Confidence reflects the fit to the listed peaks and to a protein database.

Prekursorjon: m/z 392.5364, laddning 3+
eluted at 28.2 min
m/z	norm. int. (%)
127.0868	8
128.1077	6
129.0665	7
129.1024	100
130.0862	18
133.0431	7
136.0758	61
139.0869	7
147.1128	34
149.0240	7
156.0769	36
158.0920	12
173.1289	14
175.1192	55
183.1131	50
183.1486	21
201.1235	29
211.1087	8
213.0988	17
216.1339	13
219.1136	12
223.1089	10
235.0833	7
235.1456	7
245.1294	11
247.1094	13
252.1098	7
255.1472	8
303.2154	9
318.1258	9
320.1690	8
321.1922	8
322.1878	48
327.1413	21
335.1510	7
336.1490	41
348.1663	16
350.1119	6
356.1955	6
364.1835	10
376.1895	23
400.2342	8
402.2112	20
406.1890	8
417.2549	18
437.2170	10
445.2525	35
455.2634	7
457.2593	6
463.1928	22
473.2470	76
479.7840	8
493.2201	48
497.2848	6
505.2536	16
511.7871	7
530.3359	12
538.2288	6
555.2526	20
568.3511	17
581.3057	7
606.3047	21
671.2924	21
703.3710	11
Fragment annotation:
* 133.04 = immonium C(cam)
* 158.09 = y1-NH3
* 175.12 = y1
* 318.13 = y2-NH3
* 335.15 = y2
* 402.21 = b4
* 406.19 = y3
* 445.25 = a5
* 473.25 = b5
* 493.22 = y4
* 606.30 = y5
Top hit: RSTGAPLSAC(cam)R, probability 0.99
Modified residues: carbamidomethylation on C10
Formula: C46H82N18O16S
Precursor mass error: -0.3 ppm
Intensity explained: 25%
Bonds covered: 7 of 10
Protein: Putative defense protein (Q008X1)
Organism: Bombyx mori
Measured neutral mass: 1174.587 Da

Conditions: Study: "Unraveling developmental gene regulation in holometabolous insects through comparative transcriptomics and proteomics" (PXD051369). Organism of origin: Bombyx mori. Conditions of this sample: material: whole animal; time: egg, freshly laid (white); stage: egg. Digestion enzyme: trypsin. For these measurements the instrument was Orbitrap Exploris 480 and fragmentation was done by HCD.